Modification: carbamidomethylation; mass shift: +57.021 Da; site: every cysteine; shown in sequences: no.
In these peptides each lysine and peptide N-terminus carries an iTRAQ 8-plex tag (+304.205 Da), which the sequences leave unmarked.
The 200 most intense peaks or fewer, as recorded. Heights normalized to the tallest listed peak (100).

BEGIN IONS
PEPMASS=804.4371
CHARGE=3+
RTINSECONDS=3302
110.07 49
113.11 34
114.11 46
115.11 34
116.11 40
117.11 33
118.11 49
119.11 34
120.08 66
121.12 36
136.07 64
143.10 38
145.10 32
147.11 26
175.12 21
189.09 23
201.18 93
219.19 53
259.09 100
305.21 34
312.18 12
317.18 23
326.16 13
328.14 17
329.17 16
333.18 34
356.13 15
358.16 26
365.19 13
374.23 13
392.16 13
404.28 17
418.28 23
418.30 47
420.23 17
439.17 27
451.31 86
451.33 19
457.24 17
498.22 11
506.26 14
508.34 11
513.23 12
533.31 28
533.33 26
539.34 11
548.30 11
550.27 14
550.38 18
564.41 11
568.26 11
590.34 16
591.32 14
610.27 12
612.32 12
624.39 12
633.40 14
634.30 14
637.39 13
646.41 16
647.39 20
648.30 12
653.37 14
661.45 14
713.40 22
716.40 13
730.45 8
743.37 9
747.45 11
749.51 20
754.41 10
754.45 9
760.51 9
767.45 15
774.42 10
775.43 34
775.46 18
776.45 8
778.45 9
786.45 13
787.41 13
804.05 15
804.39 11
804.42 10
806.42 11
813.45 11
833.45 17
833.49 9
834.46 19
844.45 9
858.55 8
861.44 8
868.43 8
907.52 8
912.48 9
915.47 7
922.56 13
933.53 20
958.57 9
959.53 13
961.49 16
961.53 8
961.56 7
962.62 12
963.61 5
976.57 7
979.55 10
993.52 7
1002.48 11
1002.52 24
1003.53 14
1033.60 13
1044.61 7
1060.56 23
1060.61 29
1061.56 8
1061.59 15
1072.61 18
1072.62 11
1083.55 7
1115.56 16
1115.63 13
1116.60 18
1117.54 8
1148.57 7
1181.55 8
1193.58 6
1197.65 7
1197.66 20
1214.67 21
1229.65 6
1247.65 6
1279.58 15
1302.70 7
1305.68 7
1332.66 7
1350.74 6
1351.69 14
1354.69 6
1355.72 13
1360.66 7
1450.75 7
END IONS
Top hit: IDIEWVHVLSEGWASPLR
Probability: 90%
Competing matches: IDIEWVHVISEGWASPLR, probability 10%
Modified residues: only the fixed ones | Calculated monoisotopic mass: 2410.2952 Da | Error: -2.4 ppm | Share of listed intensity explained: 25% | Backbone bonds with an ion: 11 of 17 | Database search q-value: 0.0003 | Order not shown by the fragments: V8-L9, G12-L17
Peak identities (best match): 110.07 immonium H, 113.11 reporter ion, 114.11 reporter ion, 115.11 reporter ion, 116.11 reporter ion, 117.11 reporter ion, 118.11 reporter ion, 119.11 reporter ion, 121.12 reporter ion, 175.12 y1, 418.30 b1, 533.33 b2, 590.34 b7-H2O²⁺, 646.41 b3, 775.46 b4, 786.45 y7, 813.45 b11²⁺, 915.47 y8, 961.49 b14-H2O²⁺, 961.53 b5, 1002.48 y9, 1060.61 b6, 1197.65 y11-NH3, 1197.66 b7, 1214.67 y11, 1351.69 y12

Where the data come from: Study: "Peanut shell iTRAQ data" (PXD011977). Taxon: Arachis hypogaea. Sample conditions: run type: fraction series; material: shell; extract: high-pH reversed-phase peptide fraction; itraq channels: mixed treatment conditions. Digest: trypsin. Spectrometer: TripleTOF 5600.